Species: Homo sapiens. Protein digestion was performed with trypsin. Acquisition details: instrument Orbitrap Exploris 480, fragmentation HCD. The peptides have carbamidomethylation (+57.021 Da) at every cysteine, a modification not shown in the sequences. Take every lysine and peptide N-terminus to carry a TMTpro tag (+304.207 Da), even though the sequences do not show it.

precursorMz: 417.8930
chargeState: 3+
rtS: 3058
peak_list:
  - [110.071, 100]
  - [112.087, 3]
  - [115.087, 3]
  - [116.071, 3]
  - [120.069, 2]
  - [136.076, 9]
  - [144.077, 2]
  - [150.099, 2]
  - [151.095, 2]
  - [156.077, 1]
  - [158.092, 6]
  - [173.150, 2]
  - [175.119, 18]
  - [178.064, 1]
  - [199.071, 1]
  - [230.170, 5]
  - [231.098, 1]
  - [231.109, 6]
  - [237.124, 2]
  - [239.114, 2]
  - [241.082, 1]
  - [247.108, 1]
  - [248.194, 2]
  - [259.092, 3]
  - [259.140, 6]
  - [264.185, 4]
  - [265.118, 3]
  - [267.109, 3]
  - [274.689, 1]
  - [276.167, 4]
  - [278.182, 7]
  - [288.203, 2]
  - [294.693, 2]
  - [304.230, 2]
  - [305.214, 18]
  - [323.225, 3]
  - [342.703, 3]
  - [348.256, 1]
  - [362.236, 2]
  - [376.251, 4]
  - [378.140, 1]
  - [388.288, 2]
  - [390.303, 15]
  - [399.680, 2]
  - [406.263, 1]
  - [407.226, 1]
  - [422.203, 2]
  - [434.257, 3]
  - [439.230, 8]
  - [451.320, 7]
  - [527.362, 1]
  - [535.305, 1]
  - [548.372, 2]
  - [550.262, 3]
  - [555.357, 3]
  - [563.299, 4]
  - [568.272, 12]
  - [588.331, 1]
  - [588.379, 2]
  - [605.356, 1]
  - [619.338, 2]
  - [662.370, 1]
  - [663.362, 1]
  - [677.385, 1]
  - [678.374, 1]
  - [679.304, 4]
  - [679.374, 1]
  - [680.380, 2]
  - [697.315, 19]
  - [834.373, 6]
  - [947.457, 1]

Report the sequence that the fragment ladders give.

Precursor (3+) at m/z 417.8930: neutral mass 1250.657 Da.

The y ladder begins at 19.018 (water plus a proton) and is read from the C-terminus:
y1 175.119: +156.101 = R
y2 276.167: +101.048 = T
y3 439.230: +163.063 = Y
y4 568.272: +129.042 = E
y5 697.315: +129.043 = E
y6 834.373: +137.058 = H
The last y ion falls 417.29 short of MH+, which corresponds to L/I with the terminal +304.21

Peptide matched to the spectrum: LHEEYTR, computed mass 1250.658 Da. Caveat: nothing in these steps tells L from I.

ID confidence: secure, 99%
Peak labels:
110.071,H immonium
112.087,R-NH3 immonium
136.076,Y immonium
158.092,y1-NH3
175.119,y1
231.098,int EE-CO
237.124,int YT-CO
239.114,int HE-CO
241.082,int EE-H2O
247.108,int YT-H2O
259.092,int EE
259.140,y2-NH3
265.118,int YT
267.109,int HE
276.167,y2
278.182,b2(2+)
305.214,cleaved tag
342.703,b3(2+)
390.303,a1
407.226,b4(2+)
422.203,y3-NH3
439.230,y3
527.362,a2
550.262,y4-H2O
555.357,b2
568.272,y4
679.304,y5-H2O
697.315,y5
834.373,y6